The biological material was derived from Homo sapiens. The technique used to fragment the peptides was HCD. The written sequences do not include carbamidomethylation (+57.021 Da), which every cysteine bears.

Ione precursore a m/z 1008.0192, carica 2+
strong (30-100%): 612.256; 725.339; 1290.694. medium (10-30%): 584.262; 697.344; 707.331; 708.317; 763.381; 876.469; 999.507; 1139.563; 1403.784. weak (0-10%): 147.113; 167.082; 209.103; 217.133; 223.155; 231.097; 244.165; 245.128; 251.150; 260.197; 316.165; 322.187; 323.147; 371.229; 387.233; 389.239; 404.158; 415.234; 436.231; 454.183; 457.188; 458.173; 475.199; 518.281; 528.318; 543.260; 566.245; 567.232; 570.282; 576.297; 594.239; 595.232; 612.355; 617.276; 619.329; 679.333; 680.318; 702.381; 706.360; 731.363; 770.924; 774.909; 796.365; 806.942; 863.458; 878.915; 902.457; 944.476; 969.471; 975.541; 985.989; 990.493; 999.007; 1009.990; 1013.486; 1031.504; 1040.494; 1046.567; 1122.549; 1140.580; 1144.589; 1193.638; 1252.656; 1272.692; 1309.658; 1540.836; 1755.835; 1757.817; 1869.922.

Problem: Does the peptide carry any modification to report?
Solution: No.

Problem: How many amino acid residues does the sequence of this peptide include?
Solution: Residue count: 19.

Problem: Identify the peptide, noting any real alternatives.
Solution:
1) GTMNAHLPFAVIGSTEELK [confident, 99%]

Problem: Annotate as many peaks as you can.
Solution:
147.113: y1
209.103: int. AH
217.133: int. PF-CO
223.155: int. HL-CO
231.097: int. TE
245.128: int. PF
251.150: int. HL
260.197: y2
316.165: int. PFA
322.187: int. AHL
323.147: int. NAH
371.229: y3-H2O
389.239: y3
404.158: b4
415.234: int. PFAV
436.231: int. NAHL
454.183: int. MNAH
457.188: b5-H2O
458.173: b5-NH3
475.199: b5
518.281: y4
528.318: int. PFAVI
570.282: b11^2
584.262: a6
594.239: b6-H2O
595.232: b6-NH3
612.256: b6
619.329: y5
697.344: a7
706.360: y6
707.331: b7-H2O
708.317: b7-NH3
725.339: b7
763.381: y7
770.924: y14^2
863.458: y16^2
876.469: y8
969.471: b9
975.541: y9
999.007: precursor-H2O^2
999.507: precursor-NH3^2
1040.494: b10
1046.567: y10
1122.549: b11-NH3
1139.563: b11
1193.638: y11
1252.656: b12
1272.692: y12-H2O
1290.694: y12
1309.658: b13
1403.784: y13
1540.836: y14
1755.835: b17

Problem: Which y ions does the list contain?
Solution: y1, y2, y3, y4, y5, y6, y7, y8, y9, y10, y11, y12, y13, y14 and y16.

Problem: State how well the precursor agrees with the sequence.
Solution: Since the calculated m/z is 1008.0170, the error works out to +2.2 ppm.